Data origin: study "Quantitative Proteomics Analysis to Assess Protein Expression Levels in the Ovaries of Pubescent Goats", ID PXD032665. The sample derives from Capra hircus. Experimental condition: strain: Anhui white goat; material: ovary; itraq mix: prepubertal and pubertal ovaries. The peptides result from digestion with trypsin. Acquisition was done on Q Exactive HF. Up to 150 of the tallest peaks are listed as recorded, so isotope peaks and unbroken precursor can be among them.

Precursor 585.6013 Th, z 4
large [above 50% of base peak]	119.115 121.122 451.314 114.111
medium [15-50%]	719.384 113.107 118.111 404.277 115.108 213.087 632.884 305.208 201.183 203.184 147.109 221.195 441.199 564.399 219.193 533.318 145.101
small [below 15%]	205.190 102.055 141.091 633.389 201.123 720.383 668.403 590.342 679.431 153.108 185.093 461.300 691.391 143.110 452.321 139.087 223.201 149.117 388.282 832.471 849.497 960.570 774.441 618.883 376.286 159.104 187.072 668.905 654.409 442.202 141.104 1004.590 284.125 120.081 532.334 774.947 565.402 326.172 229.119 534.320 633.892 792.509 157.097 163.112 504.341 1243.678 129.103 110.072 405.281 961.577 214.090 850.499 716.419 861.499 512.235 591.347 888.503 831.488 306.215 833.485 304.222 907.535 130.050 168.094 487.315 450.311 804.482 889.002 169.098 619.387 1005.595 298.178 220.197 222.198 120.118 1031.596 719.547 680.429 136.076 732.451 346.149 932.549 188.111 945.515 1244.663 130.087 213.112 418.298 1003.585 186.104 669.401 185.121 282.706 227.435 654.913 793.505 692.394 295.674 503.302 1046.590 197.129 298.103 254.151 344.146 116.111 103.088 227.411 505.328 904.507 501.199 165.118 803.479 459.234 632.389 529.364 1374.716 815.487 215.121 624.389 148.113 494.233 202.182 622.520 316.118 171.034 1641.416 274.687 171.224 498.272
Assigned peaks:
mz,ion
102.055,Imm-E
113.107,reporter ion
114.111,reporter ion
115.108,reporter ion
116.111,reporter ion
118.111,reporter ion
119.115,reporter ion
120.118,reporter ion
121.122,reporter ion
282.706,y2 2+
284.125,int. APD
305.208,tag ion
326.172,int. PDI
376.286,a1
404.277,b1
405.281,b1 isotope
441.199,int. PDID
442.202,int. PDID isotope
451.314,y1
452.321,y1 isotope
505.328,a2
533.318,b2
534.320,b2 isotope
564.399,y2
565.402,y2 isotope
590.342,b3
591.347,b3 isotope
632.884,b6 2+
633.389,b6 2+ isotope
633.892,b6 2+ 2nd isotope
668.403,b7 2+
668.905,b7 2+ isotope
679.431,y3
680.429,y3 isotope
691.391,a4
692.394,a4 isotope
716.419,int. K(itraq8)APD
719.384,b4
720.383,b4 isotope
732.451,int. GEIK(itraq8)
774.441,b9 2+
774.947,b9 2+ isotope
792.509,y4
793.505,y4 isotope
832.471,b5
888.503,b11 2+
889.002,b11 2+ isotope
907.535,y5
1004.590,y6
1005.595,y6 isotope
Sequences that fit:
  (itraq8)-VEGEIK(itraq8)APDIDIK(itraq8) - confident
PTMs: an iTRAQ 8-plex tag on the N-terminus, an iTRAQ 8-plex tag on K6 and an iTRAQ 8-plex tag on K13
Molecular formula: C84[13C]21H179N24[15N]3O31
Measured neutral mass: 2338.376 Da